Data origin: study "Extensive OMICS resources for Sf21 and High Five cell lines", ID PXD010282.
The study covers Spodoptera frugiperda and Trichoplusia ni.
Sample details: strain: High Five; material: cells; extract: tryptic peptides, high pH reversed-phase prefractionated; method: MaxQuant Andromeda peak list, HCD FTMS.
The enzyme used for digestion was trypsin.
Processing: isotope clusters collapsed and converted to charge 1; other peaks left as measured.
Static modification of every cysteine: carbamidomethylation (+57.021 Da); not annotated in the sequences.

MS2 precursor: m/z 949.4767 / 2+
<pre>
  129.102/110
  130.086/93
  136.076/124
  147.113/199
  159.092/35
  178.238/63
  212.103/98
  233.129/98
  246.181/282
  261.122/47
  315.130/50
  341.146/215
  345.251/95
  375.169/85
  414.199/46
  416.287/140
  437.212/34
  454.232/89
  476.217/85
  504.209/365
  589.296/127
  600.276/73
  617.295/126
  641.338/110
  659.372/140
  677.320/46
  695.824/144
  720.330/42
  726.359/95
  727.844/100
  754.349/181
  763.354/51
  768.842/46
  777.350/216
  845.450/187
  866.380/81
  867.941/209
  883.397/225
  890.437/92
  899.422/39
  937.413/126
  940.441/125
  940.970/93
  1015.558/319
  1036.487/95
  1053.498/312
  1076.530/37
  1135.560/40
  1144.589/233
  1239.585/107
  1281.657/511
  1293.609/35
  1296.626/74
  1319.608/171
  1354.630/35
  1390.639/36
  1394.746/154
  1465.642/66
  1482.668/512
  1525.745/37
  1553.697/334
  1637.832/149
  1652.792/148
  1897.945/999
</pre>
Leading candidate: YPNEIHEGIWGGEAVVK - 99%
Formula: C87H128N22O26 | Monoisotopic mass: 1896.9370 Da | Mass error: +1.0 ppm | Matched intensity: 87% | Cleavages seen: 14 of 16 | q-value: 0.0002 | Protein's organism: Trichoplusia ni | Observed mass: 1896.939 Da
Ions assigned:
<pre>
  129.102/110 "y1-H2O"
  130.086/93 "y1-NH3"
  136.076/124 "Imm-Y"
  147.113/199 "y1"
  159.092/35 "Imm-W"
  178.238/63 "?"
  212.103/98 "int PN"
  233.129/98 "a2"
  246.181/282 "y2"
  261.122/47 "b2"
  315.130/50 "int GGEA"
  341.146/215 "int PNE"
  345.251/95 "y3"
  375.169/85 "b3"
  414.199/46 "?"
  416.287/140 "y4"
  437.212/34 "int IHEG"
  454.232/89 "int PNEI"
  476.217/85 "a4"
  504.209/365 "b4"
  589.296/127 "a5"
  600.276/73 "b5-NH3"
  617.295/126 "b5"
  641.338/110 "y12++"
  659.372/140 "y7"
  677.320/46 "b12++"
  695.824/144 "?"
  720.330/42 "int PNEIHE"
  726.359/95 "a6"
  727.844/100 "?"
  754.349/181 "b6"
  763.354/51 "?"
  768.842/46 "b14-NH3++"
  777.350/216 "b14++"
  845.450/187 "y8"
  866.380/81 "b7-NH3"
  867.941/209 "y16++"
  883.397/225 "b7"
  890.437/92 "?"
  899.422/39 "?"
  937.413/126 "?"
  940.441/125 "?"
  940.970/93 "precursor-NH3++"
  1015.558/319 "y10"
  1036.487/95 "b9-NH3"
  1053.498/312 "b9"
  1076.530/37 "?"
  1135.560/40 "?"
  1144.589/233 "y11"
  1239.585/107 "b10"
  1281.657/511 "y12"
  1293.609/35 "?"
  1296.626/74 "?"
  1319.608/171 "?"
  1354.630/35 "?"
  1390.639/36 "?"
  1394.746/154 "y13"
  1465.642/66 "b13-NH3"
  1482.668/512 "b13"
  1525.745/37 "?"
  1553.697/334 "b14"
  1637.832/149 "y15"
  1652.792/148 "b15"
  1897.945/999 "precursor"
</pre>